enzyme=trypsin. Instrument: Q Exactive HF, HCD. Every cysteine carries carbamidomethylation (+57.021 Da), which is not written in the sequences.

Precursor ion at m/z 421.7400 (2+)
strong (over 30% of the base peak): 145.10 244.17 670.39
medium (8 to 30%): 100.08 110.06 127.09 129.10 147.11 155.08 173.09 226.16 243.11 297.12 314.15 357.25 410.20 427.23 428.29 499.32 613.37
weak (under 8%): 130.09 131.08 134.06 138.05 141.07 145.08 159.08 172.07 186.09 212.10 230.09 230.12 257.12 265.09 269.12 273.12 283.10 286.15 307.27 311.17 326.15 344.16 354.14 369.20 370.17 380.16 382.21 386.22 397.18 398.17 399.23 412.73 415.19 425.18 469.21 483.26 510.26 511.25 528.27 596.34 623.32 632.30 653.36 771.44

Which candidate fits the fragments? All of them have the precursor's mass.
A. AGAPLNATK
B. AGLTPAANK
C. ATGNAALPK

C, i.e. ATGNAALPK. b and y ions matched to peaks: 3 for A, 3 for B and 13 for C.

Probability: 0.99
Explained peaks: y1 (147.11); y2 (244.17); y3 (357.25); y4 (428.29); y5 (499.32); y6 (613.37); y7 (670.39); y8 (771.44); y8²⁺ (386.22); b2 (173.09); b3 (230.12); b4 (344.16); b5 (415.19); y1-H2O (129.10); y1-NH3 (130.09); y2-H2O (226.16); y6-NH3 (596.34); y7-NH3 (653.36); b2-H2O (155.08); b3-H2O (212.10); b4-H2O (326.15); b5-H2O (397.18); b5-NH3 (398.17); b6-NH3 (469.21); a2 (145.10); precursor-H2O²⁺ (412.73); int TG-CO (131.08); int TG-H2O (141.07); int TG (159.08); int GN (172.07); int NA (186.09); int GNA (243.11); int NAA (257.12); int TGN (273.12); int GNAA (314.15)